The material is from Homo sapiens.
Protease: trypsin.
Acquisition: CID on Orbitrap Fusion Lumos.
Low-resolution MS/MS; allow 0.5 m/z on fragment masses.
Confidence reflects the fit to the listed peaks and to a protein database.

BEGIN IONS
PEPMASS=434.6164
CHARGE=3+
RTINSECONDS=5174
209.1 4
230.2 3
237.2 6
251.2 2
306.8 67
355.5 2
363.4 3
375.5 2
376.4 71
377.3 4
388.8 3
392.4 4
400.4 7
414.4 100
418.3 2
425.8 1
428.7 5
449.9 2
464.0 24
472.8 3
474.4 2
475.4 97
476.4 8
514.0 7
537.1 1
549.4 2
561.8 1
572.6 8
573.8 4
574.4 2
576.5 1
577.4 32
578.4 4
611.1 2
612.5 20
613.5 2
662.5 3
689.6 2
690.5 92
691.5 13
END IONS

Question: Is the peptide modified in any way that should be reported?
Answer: Yes. What should be reported: a TMT 6/10/11-plex tag on the N-terminus and a TMT 6/10/11-plex tag on K7.

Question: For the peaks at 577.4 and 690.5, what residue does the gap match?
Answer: The residue mass of leucine or isoleucine (L/I) is 113.1, which matches the gap of 113.1.

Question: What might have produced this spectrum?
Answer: (+229.16)-SFLIHVK(+229.16)
How sure: high, 98%
Lower-ranked matches: nothing close

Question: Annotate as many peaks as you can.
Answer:
376.4  y1
475.4  y2
612.5  y3
306.8  y3^2
363.4  y4^2
577.4  b3
690.5  b4
414.4  b5^2
464.0  b6^2
377.3  y1 13C
476.4  y2 13C
578.4  b3 13C
613.5  y3 13C
691.5  b4 13C

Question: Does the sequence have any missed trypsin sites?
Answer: Missed cleavages: none.